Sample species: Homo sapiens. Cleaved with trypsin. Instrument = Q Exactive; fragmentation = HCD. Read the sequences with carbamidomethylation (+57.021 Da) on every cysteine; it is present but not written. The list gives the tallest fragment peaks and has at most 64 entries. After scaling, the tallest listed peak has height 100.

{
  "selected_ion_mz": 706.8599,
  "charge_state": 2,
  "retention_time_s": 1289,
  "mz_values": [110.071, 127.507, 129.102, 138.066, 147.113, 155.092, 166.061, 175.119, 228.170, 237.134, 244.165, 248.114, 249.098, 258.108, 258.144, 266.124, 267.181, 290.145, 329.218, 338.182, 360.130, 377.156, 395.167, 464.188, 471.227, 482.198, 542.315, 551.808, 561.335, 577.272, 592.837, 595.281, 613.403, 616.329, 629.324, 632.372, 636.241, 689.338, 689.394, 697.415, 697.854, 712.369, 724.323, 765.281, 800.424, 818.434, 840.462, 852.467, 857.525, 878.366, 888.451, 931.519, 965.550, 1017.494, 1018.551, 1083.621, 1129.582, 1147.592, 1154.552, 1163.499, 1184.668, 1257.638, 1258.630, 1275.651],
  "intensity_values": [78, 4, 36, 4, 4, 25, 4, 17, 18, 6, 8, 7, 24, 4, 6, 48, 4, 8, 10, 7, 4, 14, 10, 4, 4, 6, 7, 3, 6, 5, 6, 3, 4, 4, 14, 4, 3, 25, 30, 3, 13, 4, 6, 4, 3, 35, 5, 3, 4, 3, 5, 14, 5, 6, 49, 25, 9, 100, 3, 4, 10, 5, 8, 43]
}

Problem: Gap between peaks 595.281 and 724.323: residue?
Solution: A difference of 129.042 is observed; it matches glutamate (E), residue mass 129.043.

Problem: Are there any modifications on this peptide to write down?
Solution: No reportable modification.

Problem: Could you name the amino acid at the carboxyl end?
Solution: Arginine (R).

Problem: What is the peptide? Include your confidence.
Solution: HQESIEGATATLR (99%)

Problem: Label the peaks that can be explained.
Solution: 1147.592 [y11]; 110.071 [imm H]; 1018.551 [y10]; 266.124 [b2]; 1275.651 [y12]; 818.434 [y8]; 689.394 [y7]; 249.098 [b2-NH3]; 175.119 [y1]; 931.519 [y9]; 629.324 [y12-H2O 2+]; 377.156 [b3-H2O]; 697.854 [p-H2O 2+]; 395.167 [b3]; 1129.582 [y11-H2O]; 1258.630 [y12-NH3]; 248.114 [b2-H2O]; 561.335 [y5]; 482.198 [b4]; 724.323 [b6]; 577.272 [b5-H2O]; 1257.638 [y12-H2O]; 632.372 [y6]; 258.108 [internal-QE]; 464.188 [b4-H2O]; 800.424 [y8-H2O]; 595.281 [b5]
Probable co-eluting peptide: VKTPEMIIQKPK/2 at m/z 706.42, with 147.113 [y1]; 228.170 [b2]; 244.165 [y2]; 329.218 [b3]; 613.403 [y5]; 857.525 [y7]; 1083.621 [y9]; 1184.668 [y10]